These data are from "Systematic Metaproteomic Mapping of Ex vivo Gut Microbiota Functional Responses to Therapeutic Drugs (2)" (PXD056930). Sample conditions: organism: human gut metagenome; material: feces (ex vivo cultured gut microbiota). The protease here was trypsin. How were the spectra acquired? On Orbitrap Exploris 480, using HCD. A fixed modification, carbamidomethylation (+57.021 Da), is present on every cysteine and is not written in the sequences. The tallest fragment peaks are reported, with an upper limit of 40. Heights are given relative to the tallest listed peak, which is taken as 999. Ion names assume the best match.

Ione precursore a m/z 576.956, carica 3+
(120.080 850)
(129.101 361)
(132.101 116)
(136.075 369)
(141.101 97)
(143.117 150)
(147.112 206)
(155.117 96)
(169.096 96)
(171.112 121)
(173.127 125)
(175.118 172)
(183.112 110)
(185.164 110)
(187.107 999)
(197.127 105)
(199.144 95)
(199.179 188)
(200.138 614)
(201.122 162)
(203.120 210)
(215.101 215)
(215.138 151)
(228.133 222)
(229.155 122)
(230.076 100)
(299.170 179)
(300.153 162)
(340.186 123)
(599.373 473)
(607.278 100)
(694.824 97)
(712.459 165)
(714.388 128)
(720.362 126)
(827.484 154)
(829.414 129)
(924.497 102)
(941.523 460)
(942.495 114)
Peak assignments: 175.118: y1, 714.388: y6, 829.414: y7, 942.495: y8, 694.824: y12++, 228.133: b2, 200.138: a2
Proposed sequence: NIIGEMELDHTLTSR, 0.90
Formula: C72H121N21O26S
Share of listed intensity explained: 17%
Backbone bonds with an ion: 6 of 14
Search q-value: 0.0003
Observed mass: 1727.846 Da
Residues whose order the peaks leave open: N1-I2, G4-E7, H10-S14